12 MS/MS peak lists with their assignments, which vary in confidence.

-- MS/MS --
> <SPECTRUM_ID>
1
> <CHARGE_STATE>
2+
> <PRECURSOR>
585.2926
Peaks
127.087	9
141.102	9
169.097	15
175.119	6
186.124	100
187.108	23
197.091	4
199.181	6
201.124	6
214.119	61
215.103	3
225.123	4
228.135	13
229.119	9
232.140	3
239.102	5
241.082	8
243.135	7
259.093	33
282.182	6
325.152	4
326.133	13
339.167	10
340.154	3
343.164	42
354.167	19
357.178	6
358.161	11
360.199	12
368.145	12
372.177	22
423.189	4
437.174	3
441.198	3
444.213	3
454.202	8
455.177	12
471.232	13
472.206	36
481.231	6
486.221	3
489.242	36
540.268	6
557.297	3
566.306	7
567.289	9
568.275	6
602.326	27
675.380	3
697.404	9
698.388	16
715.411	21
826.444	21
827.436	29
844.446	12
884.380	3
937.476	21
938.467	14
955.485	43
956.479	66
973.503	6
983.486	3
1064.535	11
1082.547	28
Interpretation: no peptide assigned

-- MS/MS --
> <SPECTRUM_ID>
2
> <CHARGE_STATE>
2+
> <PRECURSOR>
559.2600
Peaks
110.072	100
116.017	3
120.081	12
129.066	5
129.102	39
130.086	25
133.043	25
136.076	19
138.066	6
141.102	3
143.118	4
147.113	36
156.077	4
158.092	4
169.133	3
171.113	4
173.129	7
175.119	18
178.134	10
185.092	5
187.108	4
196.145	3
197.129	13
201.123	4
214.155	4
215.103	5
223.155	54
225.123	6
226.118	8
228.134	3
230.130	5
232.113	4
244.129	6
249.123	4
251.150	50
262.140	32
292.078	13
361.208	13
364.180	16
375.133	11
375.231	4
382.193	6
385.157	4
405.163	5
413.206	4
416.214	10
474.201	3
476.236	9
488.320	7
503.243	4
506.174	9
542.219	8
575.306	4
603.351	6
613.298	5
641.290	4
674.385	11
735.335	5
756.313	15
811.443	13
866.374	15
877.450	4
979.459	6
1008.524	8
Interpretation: HLMC[+57.0215]VDVDK selected as M+1
Estimated probability: 0.90
Formula: C46H77N13O15S2
Fragment assignments:
110.072 → H immonium
129.102 → y1-H2O
130.086 → y1-NH3
133.043 → C(cam) immonium
147.113 → y1
187.108 → internal-VD-CO
215.103 → internal-VD
223.155 → a2
244.129 → y2-H2O
251.150 → b2
262.140 → y2
292.078 → internal-MC[+57.0215]
361.208 → y3
364.180 → b3-H2O
375.133 → internal-C[+57.0215]VD
382.193 → b3
405.163 → internal-LMC[+57.0215]
474.201 → internal-C[+57.0215]VDV
476.236 → y4
506.174 → internal-MC[+57.0215]VD
542.219 → b4
575.306 → y5
613.298 → a5
641.290 → b5
735.335 → y6
756.313 → b6
866.374 → y7
979.459 → y8

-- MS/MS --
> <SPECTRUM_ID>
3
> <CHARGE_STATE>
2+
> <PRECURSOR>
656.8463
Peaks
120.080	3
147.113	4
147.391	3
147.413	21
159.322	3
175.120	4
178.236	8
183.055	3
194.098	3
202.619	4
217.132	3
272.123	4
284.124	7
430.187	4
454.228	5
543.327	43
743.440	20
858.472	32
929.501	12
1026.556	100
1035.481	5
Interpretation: ATNPADSLPGTIR
Estimated probability: 0.99
Formula: C55H93N17O20
Fragment assignments:
175.120 → y1
284.124 → internal-PAD
543.327 → y5
743.440 → y7
858.472 → y8
929.501 → y9
1026.556 → y10

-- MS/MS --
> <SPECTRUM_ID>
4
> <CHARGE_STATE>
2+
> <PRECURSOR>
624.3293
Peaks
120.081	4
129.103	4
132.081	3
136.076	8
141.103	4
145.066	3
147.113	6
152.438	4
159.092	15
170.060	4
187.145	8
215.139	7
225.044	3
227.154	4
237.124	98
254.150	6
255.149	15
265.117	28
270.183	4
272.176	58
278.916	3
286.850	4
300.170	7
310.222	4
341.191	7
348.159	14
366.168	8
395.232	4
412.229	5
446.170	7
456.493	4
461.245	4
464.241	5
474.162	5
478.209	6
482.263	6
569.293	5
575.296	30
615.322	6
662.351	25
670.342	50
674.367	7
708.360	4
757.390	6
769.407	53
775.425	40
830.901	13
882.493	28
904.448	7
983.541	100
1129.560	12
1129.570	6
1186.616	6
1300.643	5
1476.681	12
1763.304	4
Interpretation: TYTLVTSSTFK
Estimated probability: 0.99
Formula: C57H90N12O19
Fragment assignments:
120.081 → F immonium
129.103 → y1-H2O
136.076 → Y immonium
147.113 → y1
187.145 → internal-TL-CO
215.139 → internal-TL
237.124 → a2
265.117 → b2
348.159 → b3-H2O
366.168 → b3
395.232 → y3
461.245 → b4-H2O
482.263 → y4
569.293 → y5
615.322 → prec-H2O++
670.342 → y6
769.407 → y7
882.493 → y8
983.541 → y9
1129.570 → y10-NH3

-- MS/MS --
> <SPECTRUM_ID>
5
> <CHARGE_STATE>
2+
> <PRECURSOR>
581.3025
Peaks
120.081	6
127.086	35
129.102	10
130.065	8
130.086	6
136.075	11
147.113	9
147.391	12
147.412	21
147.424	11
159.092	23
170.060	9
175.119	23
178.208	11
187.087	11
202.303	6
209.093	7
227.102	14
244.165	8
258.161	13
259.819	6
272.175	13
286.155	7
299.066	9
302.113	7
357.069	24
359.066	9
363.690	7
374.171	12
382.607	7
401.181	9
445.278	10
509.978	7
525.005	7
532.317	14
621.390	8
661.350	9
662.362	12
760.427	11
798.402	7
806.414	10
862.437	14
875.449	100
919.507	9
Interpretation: VWDVESGQLK selected as M+1
Estimated probability: 0.99
Formula: C52H81N13O17
Fragment assignments:
129.102 → y1-H2O
130.086 → y1-NH3
147.113 → y1
159.092 → W immonium
258.161 → a2
286.155 → b2
401.181 → b3
445.278 → y4
532.317 → y5
661.350 → y6
760.427 → y7
875.449 → y8

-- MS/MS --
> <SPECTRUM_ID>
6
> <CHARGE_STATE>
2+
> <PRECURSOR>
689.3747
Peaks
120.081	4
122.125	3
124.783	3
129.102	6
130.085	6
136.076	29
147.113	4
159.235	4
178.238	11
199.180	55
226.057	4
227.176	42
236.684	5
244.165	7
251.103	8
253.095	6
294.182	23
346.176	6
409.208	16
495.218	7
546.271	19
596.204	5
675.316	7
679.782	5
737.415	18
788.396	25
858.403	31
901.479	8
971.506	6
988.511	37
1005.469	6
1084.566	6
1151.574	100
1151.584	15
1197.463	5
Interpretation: ILYSILEHN[+0.9840]FK
Estimated probability: 0.99
Formula: C66H100N14O18
Fragment assignments:
120.081 → F immonium
129.102 → y1-H2O
130.085 → y1-NH3
136.076 → Y immonium
147.113 → y1
199.180 → a2
227.176 → b2
251.103 → internal-YS
253.095 → internal-HN[+0.9840]
294.182 → y2
409.208 → y3
495.218 → internal-LEHN[+0.9840]
546.271 → y4
675.316 → y5
788.396 → y6
901.479 → y7
988.511 → y8
1084.566 → b9
1151.574 → y9

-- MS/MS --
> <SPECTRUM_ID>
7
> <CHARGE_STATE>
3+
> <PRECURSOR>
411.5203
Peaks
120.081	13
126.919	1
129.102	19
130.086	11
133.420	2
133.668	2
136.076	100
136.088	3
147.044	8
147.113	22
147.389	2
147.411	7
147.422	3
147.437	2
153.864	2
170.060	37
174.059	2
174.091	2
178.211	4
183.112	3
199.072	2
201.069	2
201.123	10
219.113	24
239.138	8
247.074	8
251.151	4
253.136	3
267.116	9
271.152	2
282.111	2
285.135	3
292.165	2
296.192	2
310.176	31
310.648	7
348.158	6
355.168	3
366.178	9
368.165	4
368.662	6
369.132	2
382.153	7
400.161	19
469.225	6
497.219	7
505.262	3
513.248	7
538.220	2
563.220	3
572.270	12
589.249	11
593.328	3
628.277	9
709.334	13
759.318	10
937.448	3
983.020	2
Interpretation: YMDIHFDYK selected as M+1
Estimated probability: 0.99
Formula: C58H78N12O16S
Fragment assignments:
120.081 → F immonium
129.102 → y1-H2O
130.086 → y1-NH3
136.076 → Y immonium
147.113 → y1
247.074 → internal-MD
251.151 → internal-IH
267.116 → a2
285.135 → internal-HF
292.165 → y2-H2O
310.176 → y2
355.168 → y5++
366.178 → internal-DIH
400.161 → internal-HFD
469.225 → y7++
497.219 → internal-MDIH
513.248 → internal-DIHF
572.270 → y4
709.334 → y5
937.448 → y7

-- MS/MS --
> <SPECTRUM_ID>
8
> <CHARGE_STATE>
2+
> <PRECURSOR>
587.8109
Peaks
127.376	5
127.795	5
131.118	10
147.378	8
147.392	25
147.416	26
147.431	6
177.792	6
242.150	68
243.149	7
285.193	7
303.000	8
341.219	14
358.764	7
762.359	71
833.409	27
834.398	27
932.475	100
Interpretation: LQVAPTNSSEK selected as M+1
Estimated probability: 0.85
Close rivals: another sequence or form (prob. 0.15)
Formula: C49H84N14O19
Fragment assignments:
242.150 → b2
341.219 → b3
762.359 → y7
833.409 → y8
932.475 → y9

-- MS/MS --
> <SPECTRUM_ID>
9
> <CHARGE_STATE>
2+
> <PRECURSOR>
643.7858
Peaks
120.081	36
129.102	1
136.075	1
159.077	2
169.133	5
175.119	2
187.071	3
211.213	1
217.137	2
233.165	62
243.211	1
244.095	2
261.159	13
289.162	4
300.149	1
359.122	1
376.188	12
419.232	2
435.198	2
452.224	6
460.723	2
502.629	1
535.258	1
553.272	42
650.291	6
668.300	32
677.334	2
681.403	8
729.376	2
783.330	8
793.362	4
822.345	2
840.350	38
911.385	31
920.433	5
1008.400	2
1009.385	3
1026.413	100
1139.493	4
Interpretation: FIDAGDN[+0.9840]TYGGR
Estimated probability: 0.99
Formula: C55H79N15O21
Fragment assignments:
120.081 → F immonium
136.075 → Y immonium
159.077 → internal-DA-CO
175.119 → y1
187.071 → internal-DA
233.165 → a2
244.095 → internal-DAG
261.159 → b2
289.162 → y3
359.122 → internal-DAGD
376.188 → b3
435.198 → y4-NH3
452.224 → y4
535.258 → y5-H2O
553.272 → y5
650.291 → y6-H2O
668.300 → y6
783.330 → y7
822.345 → y8-H2O
840.350 → y8
911.385 → y9
1008.400 → y10-H2O
1009.385 → y10-NH3
1026.413 → y10
1139.493 → y11

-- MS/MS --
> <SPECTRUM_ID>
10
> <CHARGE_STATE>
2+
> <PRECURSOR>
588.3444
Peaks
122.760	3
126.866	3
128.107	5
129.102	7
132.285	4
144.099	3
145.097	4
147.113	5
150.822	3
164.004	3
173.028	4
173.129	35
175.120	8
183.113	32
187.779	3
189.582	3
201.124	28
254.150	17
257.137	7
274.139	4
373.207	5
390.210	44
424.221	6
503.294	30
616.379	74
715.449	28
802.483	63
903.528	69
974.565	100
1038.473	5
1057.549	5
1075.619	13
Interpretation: VTATSVLLGSAR selected as M+1
Estimated probability: 0.99
Formula: C50H91N15O17
Fragment assignments:
173.129 → a2
175.120 → y1
183.113 → b2-H2O
201.124 → b2
254.150 → b3-H2O
274.139 → internal-TAT
373.207 → b4
390.210 → y4
503.294 → y5
616.379 → y6
715.449 → y7
802.483 → y8
903.528 → y9
974.565 → y10
1075.619 → y11

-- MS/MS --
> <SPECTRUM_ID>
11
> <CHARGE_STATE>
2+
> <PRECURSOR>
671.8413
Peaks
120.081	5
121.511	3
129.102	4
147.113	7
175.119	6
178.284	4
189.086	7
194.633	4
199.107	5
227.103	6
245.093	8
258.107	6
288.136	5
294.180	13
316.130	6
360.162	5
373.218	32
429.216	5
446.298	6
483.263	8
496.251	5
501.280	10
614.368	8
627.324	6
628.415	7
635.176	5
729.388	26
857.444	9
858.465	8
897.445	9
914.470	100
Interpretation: N[-17.0265]FAIGQDIQPTR
Estimated probability: 0.75
Close rivals: another sequence or form (prob. 0.25)
Fragment assignments:
120.081 → F immonium
175.119 → y1
199.107 → internal-PT
245.093 → b2
288.136 → a3
316.130 → b3
373.218 → y3
429.216 → b4
483.263 → y4-H2O
501.280 → y4
614.368 → y5
729.388 → y6
857.444 → y7
897.445 → y8-NH3
914.470 → y8

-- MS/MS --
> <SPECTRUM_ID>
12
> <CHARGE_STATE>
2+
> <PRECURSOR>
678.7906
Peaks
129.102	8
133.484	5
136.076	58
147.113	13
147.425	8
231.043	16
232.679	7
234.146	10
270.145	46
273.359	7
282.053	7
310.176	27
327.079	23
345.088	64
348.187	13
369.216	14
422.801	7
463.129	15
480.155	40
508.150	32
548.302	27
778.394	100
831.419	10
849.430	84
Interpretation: C[+39.9949]SNYATESLNSK
Estimated probability: 0.75
Close rivals: another sequence or form (prob. 0.25)
Fragment assignments:
129.102 → y1-H2O
136.076 → Y immonium
147.113 → y1
231.043 → b2
234.146 → y2
327.079 → b3-H2O
345.088 → b3
348.187 → y3
480.155 → a4
508.150 → b4
548.302 → y5
778.394 → y7
831.419 → y8-H2O
849.430 → y8

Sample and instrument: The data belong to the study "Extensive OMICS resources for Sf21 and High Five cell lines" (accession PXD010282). Species listed for the study: Spodoptera frugiperda and Trichoplusia ni. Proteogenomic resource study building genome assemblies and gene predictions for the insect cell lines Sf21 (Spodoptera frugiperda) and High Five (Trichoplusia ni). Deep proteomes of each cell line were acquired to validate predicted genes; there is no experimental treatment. Enzyme: trypsin. The software merged each recognised isotope cluster into one peak at charge 1.